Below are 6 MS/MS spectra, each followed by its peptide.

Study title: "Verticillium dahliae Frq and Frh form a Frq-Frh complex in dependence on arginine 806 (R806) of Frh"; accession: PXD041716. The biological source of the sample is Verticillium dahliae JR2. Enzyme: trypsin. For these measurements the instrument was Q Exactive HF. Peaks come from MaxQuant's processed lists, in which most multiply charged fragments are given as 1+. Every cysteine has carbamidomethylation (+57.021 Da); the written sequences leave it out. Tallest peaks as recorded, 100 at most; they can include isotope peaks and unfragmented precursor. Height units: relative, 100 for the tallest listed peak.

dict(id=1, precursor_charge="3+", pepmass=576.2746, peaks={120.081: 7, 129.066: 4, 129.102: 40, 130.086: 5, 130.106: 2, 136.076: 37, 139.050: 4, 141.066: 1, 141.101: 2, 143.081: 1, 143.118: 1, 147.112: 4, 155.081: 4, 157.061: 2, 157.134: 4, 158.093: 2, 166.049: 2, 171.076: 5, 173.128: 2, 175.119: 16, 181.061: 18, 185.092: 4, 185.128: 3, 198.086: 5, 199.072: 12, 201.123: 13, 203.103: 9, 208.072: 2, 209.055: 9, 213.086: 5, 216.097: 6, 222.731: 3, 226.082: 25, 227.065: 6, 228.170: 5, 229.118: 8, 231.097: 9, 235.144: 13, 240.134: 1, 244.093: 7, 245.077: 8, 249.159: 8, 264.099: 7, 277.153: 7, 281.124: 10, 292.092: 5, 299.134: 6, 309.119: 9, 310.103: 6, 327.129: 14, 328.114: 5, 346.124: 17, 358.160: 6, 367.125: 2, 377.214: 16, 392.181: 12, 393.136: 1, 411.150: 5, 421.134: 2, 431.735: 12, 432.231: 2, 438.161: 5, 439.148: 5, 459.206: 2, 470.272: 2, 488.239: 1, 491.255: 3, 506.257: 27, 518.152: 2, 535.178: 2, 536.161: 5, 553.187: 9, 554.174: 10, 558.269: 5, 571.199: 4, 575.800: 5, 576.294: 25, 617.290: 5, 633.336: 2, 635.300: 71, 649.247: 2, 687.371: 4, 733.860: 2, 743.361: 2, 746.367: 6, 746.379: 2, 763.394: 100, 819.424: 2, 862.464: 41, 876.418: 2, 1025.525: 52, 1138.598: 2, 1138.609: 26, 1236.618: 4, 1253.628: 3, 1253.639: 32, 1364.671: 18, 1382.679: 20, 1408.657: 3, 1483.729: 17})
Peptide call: ENTEDLYVKEETTR
Chance of being right: 0.99
Alternative assignments: none
Calculated monoisotopic mass: 1725.8057 Da
What each peak is:
| m/z | ion |
|---|---|
| 763.394 | y6 |
| 635.300 | y5 |
| 1025.525 | y8 |
| 862.464 | y7 |
| 136.076 | imm(Y) |
| 1253.639 | y10 |
| 506.257 | y4 |
| 1138.609 | y9 |
| 226.082 | b2-H2O |
| 1382.679 | y11 |
| 1364.671 | y11-H2O |
| 1483.729 | y12 |
| 346.124 | int(TED) |
| 377.214 | y3 |
| 175.119 | y1 |
| 327.129 | b3-H2O |
| 201.123 | int(DL-CO) |
| 392.181 | int(DLY) |
| 431.735 | y7(2+) |
| 203.103 | int(TT) |
| 231.097 | int(TE) |
| 245.077 | int(ED) |
| 249.159 | int(LY-CO) |
| 229.118 | int(DL) |
| 277.153 | int(LY) |
| 244.093 | b2 |
| 227.065 | b2-NH3 |
| 746.367 | y6-NH3 |
| 358.160 | int(EDL) |
| 216.097 | a2 |
| 228.170 | int(VK) |
| 617.290 | y5-H2O |
| 328.114 | b3-NH3 |
| 213.086 | int(TE-H2O) |
| 185.092 | int(TT-H2O) |
| 571.199 | b5-H2O |
| 1236.618 | y10-NH3 |
| 158.093 | y1-NH3 |
| 459.206 | int(TEDL) |
| 733.860 | y12-NH3(2+) |

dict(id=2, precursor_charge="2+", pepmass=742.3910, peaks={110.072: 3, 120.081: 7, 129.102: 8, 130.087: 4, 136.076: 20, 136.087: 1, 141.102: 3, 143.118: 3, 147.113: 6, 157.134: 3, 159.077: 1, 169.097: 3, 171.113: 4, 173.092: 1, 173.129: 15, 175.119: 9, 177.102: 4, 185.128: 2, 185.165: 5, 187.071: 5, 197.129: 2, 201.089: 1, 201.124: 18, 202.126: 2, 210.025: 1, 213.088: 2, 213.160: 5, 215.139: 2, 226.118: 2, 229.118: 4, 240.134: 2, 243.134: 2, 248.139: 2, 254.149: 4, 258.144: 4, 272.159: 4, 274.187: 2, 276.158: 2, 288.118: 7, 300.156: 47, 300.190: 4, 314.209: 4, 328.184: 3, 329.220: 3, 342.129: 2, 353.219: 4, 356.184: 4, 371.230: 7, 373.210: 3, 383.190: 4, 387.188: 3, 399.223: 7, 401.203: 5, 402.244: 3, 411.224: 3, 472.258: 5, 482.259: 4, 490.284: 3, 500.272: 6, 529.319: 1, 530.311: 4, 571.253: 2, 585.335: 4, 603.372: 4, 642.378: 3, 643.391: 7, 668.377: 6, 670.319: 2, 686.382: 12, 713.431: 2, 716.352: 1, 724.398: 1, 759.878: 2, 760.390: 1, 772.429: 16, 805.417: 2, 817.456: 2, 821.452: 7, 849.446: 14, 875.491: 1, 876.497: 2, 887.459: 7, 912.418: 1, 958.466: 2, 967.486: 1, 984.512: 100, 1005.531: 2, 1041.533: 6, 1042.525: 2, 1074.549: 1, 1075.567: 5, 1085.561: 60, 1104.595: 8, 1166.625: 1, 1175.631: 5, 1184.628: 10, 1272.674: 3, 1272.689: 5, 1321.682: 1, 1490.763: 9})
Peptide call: ADLVTPDELQQVR
Chance of being right: 0.99
Alternative assignments: none
Calculated monoisotopic mass: 1482.7678 Da
What each peak is:
| m/z | ion |
|---|---|
| 984.512 | y8 |
| 1085.561 | y9 |
| 300.156 | b3 |
| 201.124 | int(VT) |
| 772.429 | y6 |
| 173.129 | int(VT-CO) |
| 1184.628 | y10 |
| 175.119 | y1 |
| 399.223 | b4 |
| 643.391 | y5 |
| 371.230 | a4 |
| 887.459 | y7 |
| 500.272 | b5 |
| 185.165 | int(LV-CO) |
| 213.160 | int(LV) |
| 187.071 | b2 |
| 530.311 | y4 |
| 272.159 | a3 |
| 314.209 | int(LVT) |
| 482.259 | b5-H2O |
| 229.118 | int(DL) |
| 402.244 | y3 |
| 215.139 | int(EL-CO) |
| 274.187 | y2 |
| 202.126 | int(VT)+i |
| 342.129 | int(PDE) |
| 213.088 | int(PD) |
| 243.134 | int(EL) |
| 1166.625 | y10-H2O |
| 159.077 | a2 |
| 967.486 | y8-NH3 |

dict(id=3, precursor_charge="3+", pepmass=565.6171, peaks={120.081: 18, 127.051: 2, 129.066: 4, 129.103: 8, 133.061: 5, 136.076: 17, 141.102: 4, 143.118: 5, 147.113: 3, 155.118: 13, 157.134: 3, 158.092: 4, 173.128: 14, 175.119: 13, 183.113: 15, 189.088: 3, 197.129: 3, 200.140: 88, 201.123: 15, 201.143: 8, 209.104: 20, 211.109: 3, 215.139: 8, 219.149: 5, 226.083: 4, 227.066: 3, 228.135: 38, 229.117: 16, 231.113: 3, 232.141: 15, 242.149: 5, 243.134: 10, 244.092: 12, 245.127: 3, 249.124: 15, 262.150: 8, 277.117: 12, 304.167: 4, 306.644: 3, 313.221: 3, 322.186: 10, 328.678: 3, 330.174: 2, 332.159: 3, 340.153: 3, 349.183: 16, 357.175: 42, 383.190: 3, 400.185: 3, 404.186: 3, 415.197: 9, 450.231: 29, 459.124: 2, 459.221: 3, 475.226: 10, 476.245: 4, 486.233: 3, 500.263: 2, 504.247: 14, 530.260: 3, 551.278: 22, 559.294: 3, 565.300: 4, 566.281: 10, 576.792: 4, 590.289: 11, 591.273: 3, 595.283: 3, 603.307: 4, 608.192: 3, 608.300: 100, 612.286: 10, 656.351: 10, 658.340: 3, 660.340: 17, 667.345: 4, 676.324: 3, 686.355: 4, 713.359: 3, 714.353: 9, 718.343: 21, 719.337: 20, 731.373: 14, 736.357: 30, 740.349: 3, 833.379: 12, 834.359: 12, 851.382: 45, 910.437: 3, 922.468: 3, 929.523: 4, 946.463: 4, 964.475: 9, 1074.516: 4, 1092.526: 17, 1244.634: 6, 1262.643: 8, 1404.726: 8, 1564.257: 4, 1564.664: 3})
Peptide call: NIEFVGAIDQGTTSSR
Chance of being right: 0.99
Alternative assignments: none
Calculated monoisotopic mass: 1693.8271 Da
What each peak is:
| m/z | ion |
|---|---|
| 608.300 | y6 |
| 200.140 | a2 |
| 851.382 | y8 |
| 357.175 | b3 |
| 228.135 | b2 |
| 736.357 | y7 |
| 450.231 | y4 |
| 551.278 | y5 |
| 718.343 | y7-H2O |
| 719.337 | y7-NH3 |
| 120.081 | imm(F) |
| 1092.526 | y11 |
| 660.340 | b6 |
| 349.183 | y3 |
| 229.117 | int(ID) |
| 249.124 | int(EF-CO) |
| 201.123 | int(ID-CO) |
| 504.247 | b4 |
| 731.373 | b7 |
| 175.119 | y1 |
| 833.379 | y8-H2O |
| 834.359 | y8-NH3 |
| 277.117 | int(EF) |
| 244.092 | int(DQ) |
| 590.289 | y6-H2O |
| 243.134 | int(IE) |
| 714.353 | b7-NH3 |
| 964.475 | y9 |
| 201.143 | a2+i |
| 215.139 | int(IE-CO) |
| 262.150 | y2 |
| 242.149 | int(GAI) |
| 1074.516 | y11-H2O |
| 129.066 | int(GA) |
| 304.167 | int(FVG) |
| 158.092 | y1-NH3 |
| 946.463 | y9-H2O |
| 603.307 | b5 |
| 211.109 | b2-NH3 |
| 340.153 | b3-NH3 |
| 713.359 | b7-H2O |
| 245.127 | y2-NH3 |
| 486.233 | b4-H2O |
| 332.159 | y3-NH3 |
| 189.088 | int(TS) |
| 591.273 | y6-NH3 |

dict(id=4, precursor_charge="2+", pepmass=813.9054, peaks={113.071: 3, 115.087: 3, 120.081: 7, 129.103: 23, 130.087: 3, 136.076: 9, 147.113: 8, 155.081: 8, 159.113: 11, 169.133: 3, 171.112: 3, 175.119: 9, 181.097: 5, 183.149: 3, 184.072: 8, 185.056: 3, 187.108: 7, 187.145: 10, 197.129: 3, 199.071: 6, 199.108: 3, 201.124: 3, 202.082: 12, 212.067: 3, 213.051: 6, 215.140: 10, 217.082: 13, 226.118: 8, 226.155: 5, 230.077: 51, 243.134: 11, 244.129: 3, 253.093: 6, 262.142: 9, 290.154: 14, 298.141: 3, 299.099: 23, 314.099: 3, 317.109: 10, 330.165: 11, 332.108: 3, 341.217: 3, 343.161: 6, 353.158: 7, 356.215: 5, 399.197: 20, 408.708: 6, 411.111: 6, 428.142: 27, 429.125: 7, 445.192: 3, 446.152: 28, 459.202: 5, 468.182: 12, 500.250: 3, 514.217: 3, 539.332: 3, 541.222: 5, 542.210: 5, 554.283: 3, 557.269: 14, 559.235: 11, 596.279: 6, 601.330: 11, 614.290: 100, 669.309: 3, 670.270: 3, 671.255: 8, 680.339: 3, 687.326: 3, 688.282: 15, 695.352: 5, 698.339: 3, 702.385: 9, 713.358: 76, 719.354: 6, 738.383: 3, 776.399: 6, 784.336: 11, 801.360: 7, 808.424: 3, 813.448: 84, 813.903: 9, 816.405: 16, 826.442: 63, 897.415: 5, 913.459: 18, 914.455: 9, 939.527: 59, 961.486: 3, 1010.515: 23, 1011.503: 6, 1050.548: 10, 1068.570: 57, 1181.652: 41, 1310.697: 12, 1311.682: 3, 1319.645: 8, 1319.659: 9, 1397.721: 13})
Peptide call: NDSELELLVGGTHDK
Chance of being right: 0.99
Alternative assignments: none
Calculated monoisotopic mass: 1625.7897 Da
What each peak is:
| m/z | ion |
|---|---|
| 614.290 | y6 |
| 713.358 | y7 |
| 826.442 | y8 |
| 939.527 | y9 |
| 1068.570 | y10 |
| 230.077 | b2 |
| 1181.652 | y11 |
| 446.152 | b4 |
| 428.142 | b4-H2O |
| 129.103 | y1-H2O |
| 299.099 | b3-H2O |
| 399.197 | y3 |
| 688.282 | b6 |
| 557.269 | y5 |
| 1397.721 | y13 |
| 217.082 | int(SE) |
| 1310.697 | y12 |
| 202.082 | a2 |
| 243.134 | int(EL) |
| 784.336 | b7-NH3 |
| 559.235 | b5 |
| 330.165 | int(SEL) |
| 317.109 | b3 |
| 215.140 | int(EL-CO) |
| 1050.548 | y10-H2O |
| 262.142 | y2 |
| 813.903 | precursor(2+) |
| 671.255 | b6-NH3 |
| 147.113 | y1 |
| 801.360 | b7 |
| 353.158 | int(GGTH) |
| 429.125 | b4-NH3 |
| 199.071 | int(SE-H2O) |
| 253.093 | int(HD) |
| 596.279 | y6-H2O |
| 213.051 | b2-NH3 |
| 541.222 | b5-H2O |
| 542.210 | b5-NH3 |
| 695.352 | y7-H2O |
| 897.415 | b8-NH3 |
| 500.250 | y4 |
| 332.108 | int(DSE) |
| 314.099 | int(DSE-H2O) |
| 445.192 | int(DSEL) |
| 244.129 | y2-H2O |
| 670.270 | b6-H2O |
| 808.424 | y8-H2O |
| 212.067 | b2-H2O |
| 130.087 | y1-NH3 |

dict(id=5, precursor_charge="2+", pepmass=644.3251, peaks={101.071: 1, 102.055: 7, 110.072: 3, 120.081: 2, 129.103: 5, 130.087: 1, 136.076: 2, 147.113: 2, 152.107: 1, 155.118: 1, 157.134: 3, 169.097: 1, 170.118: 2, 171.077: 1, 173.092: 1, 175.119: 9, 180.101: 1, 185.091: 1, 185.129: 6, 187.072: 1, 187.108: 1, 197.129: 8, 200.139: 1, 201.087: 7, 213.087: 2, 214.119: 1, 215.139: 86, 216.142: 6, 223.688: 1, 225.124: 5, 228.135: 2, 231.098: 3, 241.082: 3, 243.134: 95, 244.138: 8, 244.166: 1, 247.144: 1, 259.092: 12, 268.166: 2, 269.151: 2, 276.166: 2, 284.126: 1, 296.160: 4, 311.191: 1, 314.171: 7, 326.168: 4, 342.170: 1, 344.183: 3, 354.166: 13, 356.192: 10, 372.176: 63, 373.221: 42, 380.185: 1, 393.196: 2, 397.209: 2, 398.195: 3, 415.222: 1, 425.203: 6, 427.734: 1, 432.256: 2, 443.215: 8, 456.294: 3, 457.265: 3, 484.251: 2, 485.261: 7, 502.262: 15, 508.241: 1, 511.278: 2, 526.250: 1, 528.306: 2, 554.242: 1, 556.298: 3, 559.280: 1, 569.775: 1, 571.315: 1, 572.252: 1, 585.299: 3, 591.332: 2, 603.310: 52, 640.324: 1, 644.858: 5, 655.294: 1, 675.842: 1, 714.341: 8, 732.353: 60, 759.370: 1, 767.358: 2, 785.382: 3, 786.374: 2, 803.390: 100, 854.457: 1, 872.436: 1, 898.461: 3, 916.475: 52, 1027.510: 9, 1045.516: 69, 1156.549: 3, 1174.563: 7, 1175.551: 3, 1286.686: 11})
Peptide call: LEELAETEPTR
Chance of being right: 0.99
Alternative assignments: none
Calculated monoisotopic mass: 1286.6354 Da
What each peak is:
| m/z | ion |
|---|---|
| 803.390 | y7 |
| 243.134 | b2 |
| 215.139 | a2 |
| 1045.516 | y9 |
| 372.176 | b3 |
| 732.353 | y6 |
| 916.475 | y8 |
| 603.310 | y5 |
| 373.221 | y3 |
| 502.262 | y4 |
| 354.166 | b3-H2O |
| 259.092 | int(EE) |
| 356.192 | y3-NH3 |
| 175.119 | y1 |
| 1027.510 | y9-H2O |
| 714.341 | y6-H2O |
| 244.138 | b2+i |
| 443.215 | int(EELA) |
| 102.055 | imm(E) |
| 314.171 | int(ELA) |
| 485.261 | b4 |
| 1174.563 | y10 |
| 201.087 | int(AE) |
| 216.142 | a2+i |
| 185.129 | int(LA) |
| 225.124 | b2-H2O |
| 296.160 | int(ELA-H2O) |
| 457.265 | a4 |
| 241.082 | int(EE-H2O) |
| 785.382 | y7-H2O |
| 585.299 | y5-H2O |
| 1156.549 | y10-H2O |
| 556.298 | b5 |
| 344.183 | a3 |
| 898.461 | y8-H2O |
| 157.134 | int(LA-CO) |
| 231.098 | int(ET) |
| 213.087 | int(ET-H2O) |
| 484.251 | y4-H2O |
| 276.166 | y2 |
| 393.196 | y7-H2O(2+) |
| 528.306 | a5 |
| 415.222 | int(LAET) |
| 173.092 | int(AE-CO) |

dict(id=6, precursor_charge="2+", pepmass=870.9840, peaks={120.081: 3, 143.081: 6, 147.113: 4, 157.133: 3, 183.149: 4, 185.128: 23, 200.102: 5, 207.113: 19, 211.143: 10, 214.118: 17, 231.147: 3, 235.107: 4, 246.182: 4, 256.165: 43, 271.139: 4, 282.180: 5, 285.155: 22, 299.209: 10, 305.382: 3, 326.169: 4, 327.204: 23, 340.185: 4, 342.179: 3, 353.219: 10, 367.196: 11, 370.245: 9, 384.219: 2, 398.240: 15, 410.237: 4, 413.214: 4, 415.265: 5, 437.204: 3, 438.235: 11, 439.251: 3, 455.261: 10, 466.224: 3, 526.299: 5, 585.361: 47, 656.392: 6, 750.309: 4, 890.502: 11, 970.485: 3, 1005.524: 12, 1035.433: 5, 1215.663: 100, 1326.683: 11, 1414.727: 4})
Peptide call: LAAAAQPLDFSAPLEVK
Chance of being right: 0.99
Alternative assignments: none
Calculated monoisotopic mass: 1739.9458 Da
What each peak is:
| m/z | ion |
|---|---|
| 1215.663 | y11 |
| 585.361 | y5 |
| 256.165 | b3 |
| 327.204 | b4 |
| 185.128 | b2 |
| 285.155 | int(AAAA) |
| 207.113 | int(FS-CO) |
| 214.118 | int(AAA) |
| 398.240 | b5 |
| 1005.524 | y9 |
| 890.502 | y8 |
| 1326.683 | y12-NH3 |
| 211.143 | int(PL) |
| 299.209 | a4 |
| 370.245 | a5 |
| 656.392 | y6 |
| 143.081 | int(AA) |
| 526.299 | b6 |
| 200.102 | int(AQ) |
| 282.180 | int(APL) |
| 183.149 | int(PL-CO) |
| 340.185 | int(PLE) |
| 271.139 | int(AAQ) |
| 246.182 | y2 |
| 410.237 | int(AQPL) |
| 326.169 | int(PLD) |
| 147.113 | y1 |
| 235.107 | int(FS) |
| 157.133 | a2 |
| 342.179 | int(AAAQ) |
| 120.081 | imm(F) |